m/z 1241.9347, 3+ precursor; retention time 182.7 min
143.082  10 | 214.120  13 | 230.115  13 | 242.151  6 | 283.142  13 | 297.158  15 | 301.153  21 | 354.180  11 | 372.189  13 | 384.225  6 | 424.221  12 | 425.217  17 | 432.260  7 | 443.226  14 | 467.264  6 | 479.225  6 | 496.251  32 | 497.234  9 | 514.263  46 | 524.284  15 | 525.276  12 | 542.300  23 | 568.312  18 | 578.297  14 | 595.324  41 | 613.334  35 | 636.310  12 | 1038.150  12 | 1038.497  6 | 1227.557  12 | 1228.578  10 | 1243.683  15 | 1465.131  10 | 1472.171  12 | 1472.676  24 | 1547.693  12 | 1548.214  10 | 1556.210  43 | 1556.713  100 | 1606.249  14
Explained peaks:
432.260	y4
1227.557	y10
1472.171	y24²⁺
1556.210	y26²⁺
143.082	b2
214.120	b3
443.226	b5
514.263	b6
613.334	b7
1547.693	y26-NH3²⁺
297.158	b4-H2O
425.217	b5-H2O
496.251	b6-H2O
497.234	b6-NH3
595.324	b7-H2O
230.115	TQ internal
242.151	QI internal
283.142	APN internal
301.153	ATQ internal
354.180	QQP internal
372.189	AATQ internal
636.310	PAPNQQ internal
1472.676	y24²⁺ iso1
1556.713	y26²⁺ iso1
Assignment: AAATQAVPAPNQQPEVFC(+57.02)N(+0.98)QIFINNEWHDAVSR
Confidence: 20%
Also possible: AAATQAVPAPN(+0.98)QQPEVFC(+57.02)NQIFINNEWHDAVSR, 20%; AAATQAVPAPNQ(+0.98)QPEVFC(+57.02)NQIFINNEWHDAVSR, 20%; AAATQAVPAPNQQPEVFC(+57.02)NQ(+0.98)IFINNEWHDAVSR, 15%
Measured neutral mass: 3722.782 Da

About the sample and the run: The sample was taken from Homo sapiens. Conditions of this sample: method: Q Exactive, LC-MS/MS. Fragmented by HCD.